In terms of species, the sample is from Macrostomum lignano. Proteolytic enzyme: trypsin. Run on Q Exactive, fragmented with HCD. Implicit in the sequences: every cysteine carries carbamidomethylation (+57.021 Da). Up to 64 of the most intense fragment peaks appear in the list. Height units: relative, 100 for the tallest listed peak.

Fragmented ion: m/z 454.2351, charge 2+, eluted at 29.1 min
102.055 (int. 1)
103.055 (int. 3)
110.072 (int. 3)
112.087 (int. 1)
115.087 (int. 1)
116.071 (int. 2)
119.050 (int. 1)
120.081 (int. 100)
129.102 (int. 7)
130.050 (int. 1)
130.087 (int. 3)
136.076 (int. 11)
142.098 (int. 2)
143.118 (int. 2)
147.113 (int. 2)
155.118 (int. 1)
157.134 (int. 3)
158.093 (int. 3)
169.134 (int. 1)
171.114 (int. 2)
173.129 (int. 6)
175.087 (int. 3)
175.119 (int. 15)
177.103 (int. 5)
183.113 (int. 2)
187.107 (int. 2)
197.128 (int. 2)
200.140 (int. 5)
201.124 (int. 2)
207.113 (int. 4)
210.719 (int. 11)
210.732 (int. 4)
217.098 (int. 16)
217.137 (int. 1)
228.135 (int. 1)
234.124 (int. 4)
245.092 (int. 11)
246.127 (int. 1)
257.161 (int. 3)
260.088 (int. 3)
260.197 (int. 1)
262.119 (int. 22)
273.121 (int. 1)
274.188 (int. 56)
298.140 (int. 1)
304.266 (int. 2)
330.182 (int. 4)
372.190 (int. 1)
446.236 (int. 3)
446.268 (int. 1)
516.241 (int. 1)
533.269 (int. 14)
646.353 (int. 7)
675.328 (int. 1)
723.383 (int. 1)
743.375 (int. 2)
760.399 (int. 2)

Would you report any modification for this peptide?
Nope.

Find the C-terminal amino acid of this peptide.
R (arginine).

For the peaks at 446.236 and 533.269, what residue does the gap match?
The two peaks differ by 87.033; this matches serine (S), residue mass 87.032.

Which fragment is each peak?
175.119,y1
274.188,y2
446.236,y4
533.269,y5
646.353,y6
760.399,y7
262.119,b2
158.093,y1-NH3
257.161,y2-NH3
372.190,y3-NH3
516.241,y5-NH3
743.375,y7-NH3
245.092,b2-NH3
234.124,a2
173.129,internal IS-CO
183.113,internal IS-H2O
200.140,internal NI-CO
201.124,internal IS
228.135,internal NI
260.088,internal SGD
112.087,imm. R-NH3
120.081,imm. F

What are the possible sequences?
FNISGDVR (prob. 99%)

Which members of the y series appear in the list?
y1, y2, y4, y5, y6 and y7.

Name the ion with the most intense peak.
The annotation at m/z 120.081 is imm. F, which stands for the immonium ion of phenylalanine.

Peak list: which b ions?
b2.